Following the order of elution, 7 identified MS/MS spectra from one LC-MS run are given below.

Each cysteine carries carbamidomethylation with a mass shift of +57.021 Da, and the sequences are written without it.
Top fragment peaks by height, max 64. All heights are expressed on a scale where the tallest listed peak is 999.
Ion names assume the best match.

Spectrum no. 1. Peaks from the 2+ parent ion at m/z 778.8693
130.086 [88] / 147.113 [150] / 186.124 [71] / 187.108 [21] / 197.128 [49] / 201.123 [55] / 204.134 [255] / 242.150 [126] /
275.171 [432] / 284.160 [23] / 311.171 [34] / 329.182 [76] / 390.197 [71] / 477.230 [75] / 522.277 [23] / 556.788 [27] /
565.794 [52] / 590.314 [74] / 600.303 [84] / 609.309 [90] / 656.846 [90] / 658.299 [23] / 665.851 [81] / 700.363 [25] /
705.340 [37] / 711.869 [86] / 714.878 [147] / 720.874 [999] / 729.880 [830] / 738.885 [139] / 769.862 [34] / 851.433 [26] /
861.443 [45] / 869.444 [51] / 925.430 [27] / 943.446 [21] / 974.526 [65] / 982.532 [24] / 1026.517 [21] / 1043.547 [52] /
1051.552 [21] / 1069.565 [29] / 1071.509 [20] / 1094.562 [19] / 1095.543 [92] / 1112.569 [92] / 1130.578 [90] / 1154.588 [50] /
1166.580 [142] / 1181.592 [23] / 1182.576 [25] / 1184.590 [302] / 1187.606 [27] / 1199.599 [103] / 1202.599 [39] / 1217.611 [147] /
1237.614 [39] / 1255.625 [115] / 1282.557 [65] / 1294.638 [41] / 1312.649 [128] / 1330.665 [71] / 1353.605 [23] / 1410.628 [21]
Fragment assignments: {"y1-NH3": 130.086, "y1": 147.113, "y2-H2O": 186.124, "y2-NH3": 187.108, "internal LS": 201.123, "y2": 204.134, "b3": 242.150, "y3": 275.171, "b4-H2O": 311.171, "b4": 329.182, "y4": 390.197, "y5": 477.230, "y10-H3PO4^2": 522.277, "y11-H3PO4^2": 565.794, "y6": 590.314, "y12-H3PO4^2": 609.309, "y12^2": 658.299, "y13-H3PO4^2": 665.851, "y7": 705.340, "precursor-H3PO4^2": 729.880, "precursor-H2O^2": 769.862, "y8": 861.443, "b9-H3PO4": 869.444, "y9": 974.526, "b10-H3PO4": 982.532, "y10-H3PO4": 1043.547, "b11-H3PO4": 1069.565, "y11-H3PO4": 1130.578, "b12-H3PO4": 1184.590, "y12-H3PO4": 1217.611, "b13-H3PO4": 1255.625, "b12": 1282.557, "b14-H3PO4": 1312.649, "b13": 1353.605, "b14": 1410.628}
Interpretation: GALSSS[+79.9663]LRDLSDAGK
Assignment confidence: very strong, 98%
Other candidates: nothing close

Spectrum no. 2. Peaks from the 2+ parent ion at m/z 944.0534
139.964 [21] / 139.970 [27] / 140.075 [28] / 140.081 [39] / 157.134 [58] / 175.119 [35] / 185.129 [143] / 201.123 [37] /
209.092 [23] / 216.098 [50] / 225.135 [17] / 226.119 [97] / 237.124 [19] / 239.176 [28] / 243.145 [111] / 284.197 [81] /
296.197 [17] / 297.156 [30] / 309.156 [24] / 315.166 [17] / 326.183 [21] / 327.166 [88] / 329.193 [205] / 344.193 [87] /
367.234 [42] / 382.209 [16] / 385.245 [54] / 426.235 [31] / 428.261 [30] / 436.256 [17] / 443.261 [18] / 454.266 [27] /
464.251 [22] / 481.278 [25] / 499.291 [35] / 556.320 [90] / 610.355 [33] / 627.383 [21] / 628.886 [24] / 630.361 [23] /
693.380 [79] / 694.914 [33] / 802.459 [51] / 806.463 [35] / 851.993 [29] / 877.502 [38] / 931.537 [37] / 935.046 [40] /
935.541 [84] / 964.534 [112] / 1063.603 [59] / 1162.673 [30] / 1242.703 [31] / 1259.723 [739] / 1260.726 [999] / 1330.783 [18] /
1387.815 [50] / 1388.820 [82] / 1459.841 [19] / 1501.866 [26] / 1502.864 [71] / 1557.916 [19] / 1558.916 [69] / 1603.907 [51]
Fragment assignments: {"a2": 157.134, "y1": 175.119, "b2": 185.129, "internal VT": 201.123, "internal TN": 216.098, "internal NK": 243.145, "b3": 284.197, "internal PVV": 296.197, "internal VTN-H2O": 297.156, "internal VTN": 315.166, "internal TNK-H2O": 326.183, "y3": 329.193, "internal TNK": 344.193, "b4-H2O": 367.234, "b4": 385.245, "y4": 428.261, "internal VTNK": 443.261, "internal PVVSA": 454.266, "b5-H2O": 481.278, "b5": 499.291, "y6": 556.320, "b6-NH3": 610.355, "b6": 627.383, "y13^2": 630.361, "y7": 693.380, "y8": 806.463, "y9": 877.502, "precursor-NH3^2": 935.046, "precursor-NH3^2+i": 935.541, "y10": 964.534, "y11": 1063.603, "y12": 1162.673, "y13-NH3": 1242.703, "y13": 1259.723, "y13+i": 1260.726, "b13": 1330.783, "b14": 1387.815, "b14+i": 1388.820, "y15": 1501.866, "y15+i": 1502.864, "b16": 1557.916, "b16+i": 1558.916}
Interpretation: ALVTNKPVVSALHGAVPGR picked at isotope +1
Assignment confidence: very strong, 99%
Other candidates: nothing close

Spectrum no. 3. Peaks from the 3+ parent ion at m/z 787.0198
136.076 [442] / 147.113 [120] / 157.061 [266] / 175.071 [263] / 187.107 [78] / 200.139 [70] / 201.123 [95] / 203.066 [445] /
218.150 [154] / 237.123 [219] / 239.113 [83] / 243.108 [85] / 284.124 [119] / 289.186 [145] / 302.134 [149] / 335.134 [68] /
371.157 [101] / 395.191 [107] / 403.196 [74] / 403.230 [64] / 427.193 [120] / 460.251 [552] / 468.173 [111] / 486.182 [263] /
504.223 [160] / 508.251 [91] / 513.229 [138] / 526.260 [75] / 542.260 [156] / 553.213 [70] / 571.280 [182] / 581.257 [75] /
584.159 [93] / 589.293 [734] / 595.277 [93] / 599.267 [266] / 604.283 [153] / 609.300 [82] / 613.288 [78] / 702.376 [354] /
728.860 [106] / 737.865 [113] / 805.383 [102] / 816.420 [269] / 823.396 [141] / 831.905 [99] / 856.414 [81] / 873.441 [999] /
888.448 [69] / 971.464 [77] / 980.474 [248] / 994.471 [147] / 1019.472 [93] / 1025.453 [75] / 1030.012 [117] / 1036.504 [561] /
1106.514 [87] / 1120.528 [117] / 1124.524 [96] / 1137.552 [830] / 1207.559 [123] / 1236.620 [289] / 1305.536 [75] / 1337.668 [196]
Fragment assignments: {"imm Y": 136.076, "y1": 147.113, "a2": 175.071, "y2-H2O": 200.139, "y2-NH3": 201.123, "b2": 203.066, "y2": 218.150, "internal TH": 239.113, "internal GNA": 243.108, "b3-H2O": 284.124, "y3": 289.186, "b3": 302.134, "internal YGN": 335.134, "b4-H3PO4": 371.157, "y4": 403.230, "internal STHT": 427.193, "y5": 460.251, "b5-H3PO4": 486.182, "b10-H3PO4^2": 513.229, "b10-H2O^2": 553.213, "y6-H2O": 571.280, "b5": 584.159, "y6": 589.293, "b6-H3PO4": 599.267, "b12-H3PO4^2": 613.288, "y7": 702.376, "y14-H2O^2": 728.860, "y14^2": 737.865, "y8": 816.420, "y16-NH3^2": 823.396, "y16^2": 831.905, "y9-NH3": 856.414, "y9": 873.441, "y17^2": 888.448, "y19-H3PO4^2": 980.474, "y10-NH3": 1019.472, "b10-H3PO4": 1025.453, "y20-H3PO4^2": 1030.012, "y10": 1036.504, "y11-NH3": 1120.528, "b11-H3PO4": 1124.524, "y11": 1137.552, "y12": 1236.620, "b12-H2O": 1305.536, "y13": 1337.668}
Interpretation: SDVS[+79.9663]DISTHTVTYGNIEGNAAK
Assignment confidence: very strong, 98%
Other candidates: nothing close

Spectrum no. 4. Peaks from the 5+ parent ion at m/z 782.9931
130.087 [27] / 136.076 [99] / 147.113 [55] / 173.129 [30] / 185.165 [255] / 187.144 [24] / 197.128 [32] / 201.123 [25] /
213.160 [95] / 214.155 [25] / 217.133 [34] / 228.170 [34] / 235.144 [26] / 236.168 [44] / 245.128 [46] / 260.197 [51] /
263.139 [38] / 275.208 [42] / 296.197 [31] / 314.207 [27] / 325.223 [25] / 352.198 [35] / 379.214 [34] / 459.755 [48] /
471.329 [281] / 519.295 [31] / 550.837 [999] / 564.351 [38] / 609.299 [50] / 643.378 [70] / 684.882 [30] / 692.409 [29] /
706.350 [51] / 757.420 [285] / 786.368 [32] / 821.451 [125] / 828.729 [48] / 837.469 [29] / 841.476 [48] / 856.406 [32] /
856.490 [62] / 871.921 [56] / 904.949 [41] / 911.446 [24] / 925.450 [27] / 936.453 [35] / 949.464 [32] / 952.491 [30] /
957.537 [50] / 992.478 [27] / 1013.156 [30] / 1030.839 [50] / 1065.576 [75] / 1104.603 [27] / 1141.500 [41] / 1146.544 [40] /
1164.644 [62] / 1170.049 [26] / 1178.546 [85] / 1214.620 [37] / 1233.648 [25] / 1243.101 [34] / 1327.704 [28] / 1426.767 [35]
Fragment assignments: {"y1-NH3": 130.087, "imm Y": 136.076, "y1": 147.113, "internal VT-CO": 173.129, "a2": 185.165, "internal PV": 197.128, "internal VT": 201.123, "b2": 213.160, "internal PF-CO": 217.133, "internal VK": 228.170, "internal VY-CO": 235.144, "y4^2": 236.168, "internal PF": 245.128, "internal VY": 263.139, "y2": 275.208, "b3-H2O": 296.197, "b3": 314.207, "internal VKP": 325.223, "internal TIH": 352.198, "y7^2": 379.214, "b8^2": 459.755, "y4": 471.329, "b5": 564.351, "y6": 643.378, "b6": 692.409, "y7": 757.420, "b7": 821.451, "y22^3": 828.729, "y8": 856.490, "y16^2": 904.949, "y9": 957.537, "b9": 1065.576, "y10": 1104.603, "y21-CH4SO^2": 1146.544, "b10": 1164.644, "y21^2": 1178.546, "y11": 1233.648, "b11": 1327.704, "b12": 1426.767}
Interpretation: IVTIHQEPFVYVKPTM[+15.9949]SDGTCKEEFTVNGDPVKK picked at isotope +1
Assignment confidence: strong, 95%
Other candidates: nothing close

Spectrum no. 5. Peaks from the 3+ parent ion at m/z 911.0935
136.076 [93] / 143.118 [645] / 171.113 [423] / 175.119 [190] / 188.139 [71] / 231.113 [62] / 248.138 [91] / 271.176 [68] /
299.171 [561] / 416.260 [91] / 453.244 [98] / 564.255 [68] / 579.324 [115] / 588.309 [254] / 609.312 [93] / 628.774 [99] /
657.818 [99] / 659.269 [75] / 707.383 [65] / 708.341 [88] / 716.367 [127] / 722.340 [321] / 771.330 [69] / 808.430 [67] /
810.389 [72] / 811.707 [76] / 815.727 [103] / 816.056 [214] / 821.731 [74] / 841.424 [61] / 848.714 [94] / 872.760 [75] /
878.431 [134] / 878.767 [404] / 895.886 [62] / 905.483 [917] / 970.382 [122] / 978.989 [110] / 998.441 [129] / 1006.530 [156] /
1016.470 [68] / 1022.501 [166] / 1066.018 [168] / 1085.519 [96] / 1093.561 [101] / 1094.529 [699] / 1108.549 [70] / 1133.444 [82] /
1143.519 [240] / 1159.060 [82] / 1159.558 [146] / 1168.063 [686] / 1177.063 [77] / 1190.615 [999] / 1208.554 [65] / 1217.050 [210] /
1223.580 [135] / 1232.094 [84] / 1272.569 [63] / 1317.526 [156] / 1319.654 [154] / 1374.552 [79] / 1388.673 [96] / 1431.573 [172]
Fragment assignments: {"imm Y": 136.076, "a2": 143.118, "b2": 171.113, "y1": 175.119, "a3": 271.176, "b3": 299.171, "y4": 416.260, "y8^2": 453.244, "y5": 579.324, "b12-H3PO4^2": 657.818, "y6": 707.383, "b13-H3PO4^2": 722.340, "b13^2": 771.330, "y7": 808.430, "y21^3": 811.707, "y15-H3PO4^2": 841.424, "precursor-H3PO4^3": 878.431, "precursor-H3PO4^3+i": 878.767, "y8": 905.483, "y17-H3PO4^2": 978.989, "y9": 1006.530, "y18-H3PO4^2": 1022.501, "y19-H3PO4^2": 1066.018, "y10": 1093.561, "y20-H3PO4^2": 1094.529, "b10": 1108.549, "y20^2": 1143.519, "y21-H3PO4^2": 1168.063, "y11": 1190.615, "y21^2": 1217.050, "y22-H3PO4^2": 1232.094, "y22-NH3^2": 1272.569, "y12": 1319.654, "y13-H3PO4": 1388.673}
Interpretation: GLQFGSSFQRHS[+79.9663]EPSTPTQYGALR
Assignment confidence: very strong, 98%
Other candidates: nothing close

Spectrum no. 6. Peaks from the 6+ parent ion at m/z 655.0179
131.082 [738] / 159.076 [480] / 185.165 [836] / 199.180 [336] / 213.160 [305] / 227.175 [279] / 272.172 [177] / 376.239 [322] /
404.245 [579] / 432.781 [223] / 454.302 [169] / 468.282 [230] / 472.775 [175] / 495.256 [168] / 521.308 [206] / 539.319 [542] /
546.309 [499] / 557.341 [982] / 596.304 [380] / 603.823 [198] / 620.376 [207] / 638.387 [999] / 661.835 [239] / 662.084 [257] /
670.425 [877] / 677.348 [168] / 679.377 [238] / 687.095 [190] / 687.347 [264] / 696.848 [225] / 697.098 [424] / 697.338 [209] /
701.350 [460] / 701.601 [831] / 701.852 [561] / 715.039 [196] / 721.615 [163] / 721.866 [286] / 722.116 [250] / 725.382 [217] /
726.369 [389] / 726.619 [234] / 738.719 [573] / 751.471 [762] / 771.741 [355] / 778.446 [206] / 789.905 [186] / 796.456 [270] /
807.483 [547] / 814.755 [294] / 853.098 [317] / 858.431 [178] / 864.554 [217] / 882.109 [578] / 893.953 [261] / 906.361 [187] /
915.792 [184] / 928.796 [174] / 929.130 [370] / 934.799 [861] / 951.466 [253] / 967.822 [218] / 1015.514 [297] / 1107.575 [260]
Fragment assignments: {"a2": 131.082, "b2": 159.076, "internal VI-CO": 185.165, "internal IL-CO": 199.180, "internal VI": 213.160, "internal IL": 227.175, "y2": 272.172, "y7^2": 404.245, "internal PSIGI": 468.282, "y8^2": 472.775, "b6-H2O": 495.256, "internal PSIGIA": 539.319, "y9^2": 546.309, "y5": 557.341, "y15^3": 596.304, "y10^2": 603.823, "y6": 670.425, "y17^3": 677.348, "b8-H2O": 679.377, "y18^3": 715.039, "y12^2": 725.382, "y19^3": 738.719, "y20^3": 771.741, "b9-H2O": 778.446, "y13^2": 789.905, "b9": 796.456, "y7": 807.483, "y21^3": 814.755, "y22^3": 853.098, "y14^2": 858.431, "y23^3": 882.109, "y15^2": 893.953, "y24^3": 915.792, "y25^3": 934.799, "y16^2": 951.466, "y26^3": 967.822, "y17^2": 1015.514, "y19^2": 1107.575}
Interpretation: SAPSIGIAVILVGTSDEVAIKDAHEKDDFHHLSVVPR picked at isotope +2
Assignment confidence: very strong, 99%
Other candidates: nothing close

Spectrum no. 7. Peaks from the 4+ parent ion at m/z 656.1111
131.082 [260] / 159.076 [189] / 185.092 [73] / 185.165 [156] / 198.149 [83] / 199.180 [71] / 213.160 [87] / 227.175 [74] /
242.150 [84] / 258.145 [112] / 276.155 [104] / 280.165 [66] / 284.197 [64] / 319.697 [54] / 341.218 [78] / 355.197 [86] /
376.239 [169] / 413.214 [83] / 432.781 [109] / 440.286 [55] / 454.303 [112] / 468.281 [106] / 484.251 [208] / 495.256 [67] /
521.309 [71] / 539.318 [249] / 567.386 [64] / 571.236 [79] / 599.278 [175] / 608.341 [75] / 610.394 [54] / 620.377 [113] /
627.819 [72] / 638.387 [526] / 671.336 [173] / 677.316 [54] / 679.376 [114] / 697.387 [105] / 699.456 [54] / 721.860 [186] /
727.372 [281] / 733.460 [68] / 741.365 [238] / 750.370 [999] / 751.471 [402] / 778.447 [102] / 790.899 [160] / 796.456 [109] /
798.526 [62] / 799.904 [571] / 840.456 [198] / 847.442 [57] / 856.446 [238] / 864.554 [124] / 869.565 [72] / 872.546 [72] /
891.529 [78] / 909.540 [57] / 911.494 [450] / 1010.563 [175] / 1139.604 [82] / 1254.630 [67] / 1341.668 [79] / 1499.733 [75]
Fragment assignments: {"a2": 131.082, "b2": 159.076, "internal PS": 185.092, "internal VI-CO": 185.165, "internal IL-CO": 199.180, "internal VI": 213.160, "internal IL": 227.175, "internal GIA": 242.150, "y2-H2O": 258.145, "y2": 276.155, "internal IGI": 284.197, "internal GIAV": 341.218, "internal PSIG": 355.197, "y3": 413.214, "internal PSIGI": 468.281, "y4": 484.251, "b6-H2O": 495.256, "internal PSIGIA": 539.318, "y5": 599.278, "b7-H2O": 608.341, "y11^2": 627.819, "y12^2": 671.336, "b8-H2O": 679.376, "b8": 697.387, "y13^2": 721.860, "y6": 727.372, "y14-H2O^2": 741.365, "y14^2": 750.370, "b9-H2O": 778.447, "y15-H2O^2": 790.899, "b9": 796.456, "y15^2": 799.904, "y7": 840.456, "y16-H2O^2": 847.442, "y16^2": 856.446, "b10-H2O": 891.529, "b10": 909.540, "y8": 911.494, "y9": 1010.563, "y10": 1139.604, "y11": 1254.630, "y12": 1341.668, "y14": 1499.733}
Interpretation: SAPSIGIAVILVGTSDEVAIKDAHEK picked at isotope +1
Assignment confidence: very strong, 99%
Other candidates: nothing close

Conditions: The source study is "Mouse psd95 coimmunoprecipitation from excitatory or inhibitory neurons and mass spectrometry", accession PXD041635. Organism(s): Mus musculus. The study identifies PSD95-associated proteins in excitatory versus inhibitory neurons of mouse brain. A Cre-dependent PSD95-GFP knock-in was expressed in CaMKII-positive excitatory or vGAT-positive inhibitory neurons, and PSD95 complexes were pulled down with a GFP nanobody for proteomic analysis. Recorded for this sample: genotype: PSD95-GFP knock-in, Cre in CaMKII excitatory neurons; neuron type: excitatory; extract: GFP nanobody pull-down of PSD95 complexes. Digestion protease: trypsin. Fragmentation was carried out by HCD, with LTQ as the instrument.